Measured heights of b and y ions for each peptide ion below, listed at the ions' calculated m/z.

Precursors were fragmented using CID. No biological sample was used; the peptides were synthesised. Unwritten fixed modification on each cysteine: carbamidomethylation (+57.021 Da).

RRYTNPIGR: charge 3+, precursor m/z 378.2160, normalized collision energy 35
175.119 (272) y(1)
221.642 (272) y(4)++
232.140 (272) y(2)
329.188 (91) y(6)++
345.224 (272) y(3)
346.185 (545) b(5)++
442.277 (999) y(4)
451.254 (272) b(7)++
479.764 (454) b(8)++
488.770 (454) y(8)++

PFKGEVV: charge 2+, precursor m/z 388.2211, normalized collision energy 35
118.086 (90) y(1)
217.155 (180) y(2)
245.128 (60) b(2)
280.147 (20) b(5)++
329.682 (999) b(6)++
373.223 (50) b(3)
430.245 (20) b(4)
531.314 (200) y(5)
559.287 (100) b(5)
658.356 (440) b(6)
678.382 (220) y(6)

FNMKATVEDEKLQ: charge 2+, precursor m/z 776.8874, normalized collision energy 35
260.160 (60) y(2)
262.119 (140) b(2)
388.255 (70) y(3)
393.159 (60) b(3)
517.298 (210) y(4)
518.742 (50) b(9)++
521.254 (50) b(4)
580.812 (60) y(10)++
583.263 (30) b(10)++
592.291 (160) b(5)
632.325 (120) y(5)
646.332 (180) y(11)++
647.311 (230) b(11)++
693.339 (140) b(6)
703.353 (999) y(12)++
761.368 (190) y(6)
792.407 (230) b(7)
860.436 (110) y(7)
921.450 (200) b(8)
961.484 (200) y(8)
1032.521 (310) y(9)
1036.477 (450) b(9)
1160.616 (90) y(10)
1165.519 (340) b(10)
1291.656 (40) y(11)
1293.614 (230) b(11)
1405.699 (20) y(12)
1406.698 (60) b(12)

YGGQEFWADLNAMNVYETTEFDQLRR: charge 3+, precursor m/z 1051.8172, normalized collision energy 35
406.172 (30) b(4)
417.733 (20) y(6)++
532.778 (10) y(8)++
535.215 (30) b(5)
572.363 (60) y(4)
583.302 (40) y(9)++
647.823 (30) y(10)++
682.283 (60) b(6)
687.390 (20) y(5)
729.355 (80) y(11)++
778.889 (10) y(12)++
834.458 (30) y(6)
835.910 (40) y(13)++
868.362 (80) b(7)
901.431 (120) y(14)++
936.949 (80) y(15)++
939.400 (70) b(8)
963.501 (40) y(7)
993.971 (360) y(16)++
1108.026 (539) y(18)++
1143.545 (999) y(19)++
1165.596 (20) y(9)
1167.510 (30) b(10)
1236.584 (989) y(20)++
1281.553 (20) b(11)
1294.639 (10) y(10)
1310.118 (539) y(21)++
1352.591 (20) b(12)
1457.702 (50) y(11)
1467.180 (10) y(24)++

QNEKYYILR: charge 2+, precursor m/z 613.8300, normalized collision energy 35
175.119 (60) y(1)
243.109 (100) b(2)
288.203 (220) y(2)
372.151 (120) b(3)
401.287 (320) y(3)
413.690 (20) b(6)++
428.258 (350) y(6)++
470.232 (20) b(7)++
492.779 (120) y(7)++
500.246 (100) b(4)
526.774 (40) b(8)++
549.801 (210) y(8)++
564.350 (799) y(4)
663.310 (40) b(5)
727.414 (999) y(5)
826.373 (60) b(6)
855.509 (500) y(6)
939.457 (60) b(7)
984.551 (360) y(7)
1052.541 (110) b(8)
1098.594 (30) y(8)

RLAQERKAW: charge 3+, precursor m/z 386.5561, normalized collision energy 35
171.118 (10) b(3)++
205.097 (350) y(1)
270.192 (50) b(2)
276.134 (120) y(2)
280.669 (370) y(4)++
341.230 (130) b(3)
345.190 (20) y(5)++
377.720 (190) b(6)++
404.229 (30) y(3)
441.767 (999) b(7)++
444.738 (40) y(7)++
469.288 (440) b(4)
477.286 (869) b(8)++
501.280 (100) y(8)++
560.330 (20) y(4)
598.331 (190) b(5)
689.373 (20) y(5)
754.432 (10) b(6)
888.469 (20) y(7)